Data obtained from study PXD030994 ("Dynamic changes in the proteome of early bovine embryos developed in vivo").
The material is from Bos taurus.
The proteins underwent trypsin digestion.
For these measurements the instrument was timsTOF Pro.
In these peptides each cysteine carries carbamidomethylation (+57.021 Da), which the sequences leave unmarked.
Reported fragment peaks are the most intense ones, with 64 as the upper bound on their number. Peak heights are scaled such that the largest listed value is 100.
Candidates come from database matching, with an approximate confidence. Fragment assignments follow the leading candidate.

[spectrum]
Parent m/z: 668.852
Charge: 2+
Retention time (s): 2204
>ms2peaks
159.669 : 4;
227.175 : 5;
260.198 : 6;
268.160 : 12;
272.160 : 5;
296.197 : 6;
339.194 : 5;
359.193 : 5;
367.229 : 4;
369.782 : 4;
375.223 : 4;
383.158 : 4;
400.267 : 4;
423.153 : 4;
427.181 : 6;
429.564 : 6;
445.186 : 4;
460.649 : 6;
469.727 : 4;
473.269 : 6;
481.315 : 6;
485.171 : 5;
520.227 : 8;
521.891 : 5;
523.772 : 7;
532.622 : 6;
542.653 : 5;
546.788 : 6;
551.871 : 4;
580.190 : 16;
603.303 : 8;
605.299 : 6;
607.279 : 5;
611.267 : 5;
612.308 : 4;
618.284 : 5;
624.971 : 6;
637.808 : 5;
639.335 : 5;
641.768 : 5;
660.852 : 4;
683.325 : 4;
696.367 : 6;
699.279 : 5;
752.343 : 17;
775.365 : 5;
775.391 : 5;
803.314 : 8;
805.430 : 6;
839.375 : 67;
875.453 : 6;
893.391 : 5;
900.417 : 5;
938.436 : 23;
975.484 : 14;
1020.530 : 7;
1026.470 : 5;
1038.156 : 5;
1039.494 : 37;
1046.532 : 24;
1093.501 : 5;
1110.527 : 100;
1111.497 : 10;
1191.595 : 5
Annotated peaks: 260.198 -> y(2) +IK | 375.223 -> y(3) +D | 752.343 -> y(6) +M[Oxidation]TE | 839.375 -> y(7) +S | 938.436 -> y(8) +V | 469.727 -> y(8)++ | 1039.494 -> y(9) +T | 1110.527 -> y(10) +A | 612.308 -> y(11)++ +I | 227.175 -> b(2) +II | 1046.532 -> y(10)-CH4SO | 1093.501 -> y(10)-NH3 | 603.303 -> y(11)-H2O++ | 272.160 -> internal ATV | 359.193 -> internal ATVS
Candidate peptides: {"IIATVSM[Oxidation]TEDIK": 0.99}
Modified residues: oxidation on M7; Molecular formula: C57H101N13O21S; Explained intensity: 52%; Bond coverage: 8 of 11; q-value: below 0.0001; Precursor neutral mass: 1335.689 Da; Order taken from the database: M7-E9, I11-K12